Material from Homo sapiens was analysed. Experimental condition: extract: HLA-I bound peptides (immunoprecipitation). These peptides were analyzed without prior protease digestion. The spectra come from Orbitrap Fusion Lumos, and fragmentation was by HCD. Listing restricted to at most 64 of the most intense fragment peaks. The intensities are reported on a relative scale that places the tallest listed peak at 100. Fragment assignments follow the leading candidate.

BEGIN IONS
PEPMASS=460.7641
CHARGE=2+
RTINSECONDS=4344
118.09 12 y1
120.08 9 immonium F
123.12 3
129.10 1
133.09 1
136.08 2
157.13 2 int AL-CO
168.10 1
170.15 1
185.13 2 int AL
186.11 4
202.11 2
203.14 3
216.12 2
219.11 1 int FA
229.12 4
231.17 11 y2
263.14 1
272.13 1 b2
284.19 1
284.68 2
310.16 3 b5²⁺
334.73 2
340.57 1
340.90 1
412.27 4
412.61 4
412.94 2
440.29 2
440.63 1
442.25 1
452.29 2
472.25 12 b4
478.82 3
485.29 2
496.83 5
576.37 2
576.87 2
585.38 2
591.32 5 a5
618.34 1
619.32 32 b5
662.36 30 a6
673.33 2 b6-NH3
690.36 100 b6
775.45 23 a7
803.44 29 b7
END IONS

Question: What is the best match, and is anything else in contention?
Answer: RDTVFALV
Confidence: 0.99
Could also be: nothing close

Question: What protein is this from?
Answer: Alpha-1-antitrypsin (SERPINA1, P01009), residues 202 to 209.

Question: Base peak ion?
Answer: m/z 690.36: b6, the first 6 residues (RDTVFA), charge 1+.

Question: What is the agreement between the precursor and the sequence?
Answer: We calculate m/z 460.7636, so the error is +1.0 ppm.